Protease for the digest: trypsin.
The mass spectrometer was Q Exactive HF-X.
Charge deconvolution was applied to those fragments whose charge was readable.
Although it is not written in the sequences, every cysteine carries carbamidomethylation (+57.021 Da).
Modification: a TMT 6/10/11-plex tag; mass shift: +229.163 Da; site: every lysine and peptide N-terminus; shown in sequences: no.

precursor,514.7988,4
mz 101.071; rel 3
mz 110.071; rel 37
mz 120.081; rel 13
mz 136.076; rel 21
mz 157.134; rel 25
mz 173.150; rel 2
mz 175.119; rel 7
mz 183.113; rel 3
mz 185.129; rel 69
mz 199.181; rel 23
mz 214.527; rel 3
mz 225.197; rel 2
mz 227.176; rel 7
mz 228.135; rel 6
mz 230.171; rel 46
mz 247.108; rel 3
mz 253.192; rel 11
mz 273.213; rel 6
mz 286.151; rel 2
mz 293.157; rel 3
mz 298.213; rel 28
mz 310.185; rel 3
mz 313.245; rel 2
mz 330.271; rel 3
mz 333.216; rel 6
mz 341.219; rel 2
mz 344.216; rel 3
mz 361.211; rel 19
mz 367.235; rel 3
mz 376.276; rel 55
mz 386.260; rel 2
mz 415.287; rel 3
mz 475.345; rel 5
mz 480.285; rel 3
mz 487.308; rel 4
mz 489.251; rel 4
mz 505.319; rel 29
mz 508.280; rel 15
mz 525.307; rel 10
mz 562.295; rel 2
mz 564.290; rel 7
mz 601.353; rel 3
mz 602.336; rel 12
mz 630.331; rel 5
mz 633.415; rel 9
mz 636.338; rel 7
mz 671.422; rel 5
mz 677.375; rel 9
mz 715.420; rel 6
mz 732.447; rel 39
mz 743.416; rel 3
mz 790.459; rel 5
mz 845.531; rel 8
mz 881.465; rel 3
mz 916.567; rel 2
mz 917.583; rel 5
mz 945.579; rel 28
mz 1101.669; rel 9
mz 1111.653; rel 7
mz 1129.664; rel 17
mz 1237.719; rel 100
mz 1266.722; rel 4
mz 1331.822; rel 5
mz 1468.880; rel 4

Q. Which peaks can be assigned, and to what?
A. 175.12 is y1, 564.29 is y4, 677.38 is y5, 790.46 is y6, 489.25 is b3, 945.58 is b5, 1129.66 is b7, 1266.72 is b8, 286.15 is y2-NH3, 1111.65 is b7-H2O, 917.58 is a5, 1101.67 is a7, 101.07 is imm(Q), 110.07 is imm(H), 120.08 is imm(F), 230.17 is whole tag

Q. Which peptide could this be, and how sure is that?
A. DGSVKPSHLLNFQR - very high

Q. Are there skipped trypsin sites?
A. Zero missed sites.

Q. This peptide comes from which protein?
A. Cingulin-like protein 1 (CGNL1, Q0VF96), residues 134 to 147.

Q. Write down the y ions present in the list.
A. y1, y4, y5 and y6.

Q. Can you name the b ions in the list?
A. b3, b5, b7 and b8.